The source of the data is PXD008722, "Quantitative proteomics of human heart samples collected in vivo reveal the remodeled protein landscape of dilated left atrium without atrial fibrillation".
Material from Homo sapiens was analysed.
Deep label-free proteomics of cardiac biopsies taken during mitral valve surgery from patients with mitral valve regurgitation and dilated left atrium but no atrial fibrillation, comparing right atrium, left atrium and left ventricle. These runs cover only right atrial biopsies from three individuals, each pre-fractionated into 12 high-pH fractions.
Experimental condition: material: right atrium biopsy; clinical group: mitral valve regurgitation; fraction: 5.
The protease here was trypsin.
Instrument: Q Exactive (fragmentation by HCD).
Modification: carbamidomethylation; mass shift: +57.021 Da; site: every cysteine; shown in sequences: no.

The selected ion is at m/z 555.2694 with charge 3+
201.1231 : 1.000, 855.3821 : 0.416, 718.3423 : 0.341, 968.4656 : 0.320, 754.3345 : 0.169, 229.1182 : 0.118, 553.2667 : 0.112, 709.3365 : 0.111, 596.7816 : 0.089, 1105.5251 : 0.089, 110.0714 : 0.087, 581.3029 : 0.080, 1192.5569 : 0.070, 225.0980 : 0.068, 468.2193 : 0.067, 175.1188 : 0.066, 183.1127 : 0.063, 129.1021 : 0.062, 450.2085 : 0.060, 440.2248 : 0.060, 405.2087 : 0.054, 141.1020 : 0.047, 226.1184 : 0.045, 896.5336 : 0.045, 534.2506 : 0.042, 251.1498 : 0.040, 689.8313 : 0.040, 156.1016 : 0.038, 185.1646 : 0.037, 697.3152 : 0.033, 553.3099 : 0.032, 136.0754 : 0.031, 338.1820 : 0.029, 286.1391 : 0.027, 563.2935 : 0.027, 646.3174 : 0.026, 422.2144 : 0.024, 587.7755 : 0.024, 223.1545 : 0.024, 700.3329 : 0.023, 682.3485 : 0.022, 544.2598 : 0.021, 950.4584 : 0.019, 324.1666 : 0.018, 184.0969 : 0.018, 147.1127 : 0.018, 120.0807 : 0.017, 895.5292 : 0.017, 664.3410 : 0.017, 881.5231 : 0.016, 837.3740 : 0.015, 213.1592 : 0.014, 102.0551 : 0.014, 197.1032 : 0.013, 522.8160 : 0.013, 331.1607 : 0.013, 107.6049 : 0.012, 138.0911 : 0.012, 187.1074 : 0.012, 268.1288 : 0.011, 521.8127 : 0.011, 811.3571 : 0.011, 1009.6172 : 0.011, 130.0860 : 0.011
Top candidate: DLGSVSHLTGYETER
Estimated confidence: 99%
Next best: nothing close
Molecular formula: C70H110N20O27 | Precursor error: +0.9 ppm | Bond coverage: 12 of 14 | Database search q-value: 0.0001 | Protein: Ubiquinone biosynthesis monooxygenase COQ6, mitochondrial (COQ6, Q9Y2Z9) | Protein's organism: Homo sapiens | Neutral mass: 1662.786 Da | Residues the ladder does not order: D1-L2, T13-E14
Fragment matches: 102.0551 [imm(E)] | 110.0714 [imm(H)] | 136.0754 [imm(Y)] | 175.1188 [y_1] | 187.1074 [int SV] | 197.1032 [int SH-CO] | 201.1231 [a_2] | 223.1545 [int HL-CO] | 225.0980 [int SH] | 229.1182 [b_2] | 251.1498 [int HL] | 268.1288 [b_3-H2O] | 286.1391 [b_3] | 324.1666 [int VSH] | 331.1607 [int GSVS] | 338.1820 [int SHL] | 405.2087 [y_3] | 534.2506 [y_4] | 544.2598 [y_9-H2O++] | 553.2667 [y_9++] | 587.7755 [y_10-H2O++] | 596.7816 [y_10++] | 646.3174 [y_11++] | 689.8313 [y_12++] | 697.3152 [y_5] | 709.3365 [y_13-H2O++] | 718.3423 [y_13++] | 754.3345 [y_6] | 837.3740 [y_7-H2O] | 855.3821 [y_7] | 950.4584 [y_8-H2O] | 968.4656 [y_8] | 1105.5251 [y_9] | 1192.5569 [y_10]